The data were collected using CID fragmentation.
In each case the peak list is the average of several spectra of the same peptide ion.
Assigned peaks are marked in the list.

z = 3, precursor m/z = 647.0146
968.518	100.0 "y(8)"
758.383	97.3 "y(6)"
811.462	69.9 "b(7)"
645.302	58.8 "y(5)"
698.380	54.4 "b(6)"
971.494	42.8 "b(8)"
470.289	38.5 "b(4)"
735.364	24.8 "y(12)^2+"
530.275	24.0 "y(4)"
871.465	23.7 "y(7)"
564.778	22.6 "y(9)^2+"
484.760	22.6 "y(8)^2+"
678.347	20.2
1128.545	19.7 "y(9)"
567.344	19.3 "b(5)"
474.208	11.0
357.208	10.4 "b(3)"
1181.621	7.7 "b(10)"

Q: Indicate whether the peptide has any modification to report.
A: Yes; carbamidomethylation on C8.

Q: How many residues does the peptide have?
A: 16 residues in total.

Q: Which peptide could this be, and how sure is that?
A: KDLLPMLC(cam)PILDFHAR
Confidence in the match: 0.99
Other possibilities: none

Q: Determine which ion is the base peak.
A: The signal at m/z 968.518 corresponds to y(8), namely the last 8 residues (PILDFHAR), charge 1+.

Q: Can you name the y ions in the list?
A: y4, y5, y6, y7, y8, y9 and y12.

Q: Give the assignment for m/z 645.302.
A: The ion at m/z 645.302 is y(5), corresponding to the last 5 residues (DFHAR), charge 1+.